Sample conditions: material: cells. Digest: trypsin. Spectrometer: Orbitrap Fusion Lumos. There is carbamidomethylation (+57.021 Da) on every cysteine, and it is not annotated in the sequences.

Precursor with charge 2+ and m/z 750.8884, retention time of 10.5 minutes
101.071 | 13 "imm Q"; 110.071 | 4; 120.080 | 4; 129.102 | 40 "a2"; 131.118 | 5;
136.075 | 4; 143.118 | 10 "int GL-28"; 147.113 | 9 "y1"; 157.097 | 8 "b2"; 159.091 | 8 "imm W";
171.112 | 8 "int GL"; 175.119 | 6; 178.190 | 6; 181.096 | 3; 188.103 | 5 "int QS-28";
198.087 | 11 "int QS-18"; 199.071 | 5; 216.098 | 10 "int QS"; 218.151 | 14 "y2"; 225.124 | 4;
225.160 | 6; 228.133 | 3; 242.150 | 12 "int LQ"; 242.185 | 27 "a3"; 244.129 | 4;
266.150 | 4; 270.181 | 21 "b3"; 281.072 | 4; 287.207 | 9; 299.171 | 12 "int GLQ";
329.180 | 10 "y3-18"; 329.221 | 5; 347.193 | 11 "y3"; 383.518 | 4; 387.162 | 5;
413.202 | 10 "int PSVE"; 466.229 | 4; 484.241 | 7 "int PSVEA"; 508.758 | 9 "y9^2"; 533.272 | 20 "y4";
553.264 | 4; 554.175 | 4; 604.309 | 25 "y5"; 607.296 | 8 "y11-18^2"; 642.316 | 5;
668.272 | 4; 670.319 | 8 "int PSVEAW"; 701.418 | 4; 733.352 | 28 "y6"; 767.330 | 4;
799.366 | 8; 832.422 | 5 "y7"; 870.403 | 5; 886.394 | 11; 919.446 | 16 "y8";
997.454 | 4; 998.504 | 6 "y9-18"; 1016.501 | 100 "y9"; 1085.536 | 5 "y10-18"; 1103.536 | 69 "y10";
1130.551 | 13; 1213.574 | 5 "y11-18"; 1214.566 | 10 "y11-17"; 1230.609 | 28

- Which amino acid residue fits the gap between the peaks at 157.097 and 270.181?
  Spacing 113.084 -> leucine or isoleucine (L/I), residue mass 113.084.

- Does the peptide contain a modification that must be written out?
  No.

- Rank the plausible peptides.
  VGLQSPSVEAWEAK (0.99)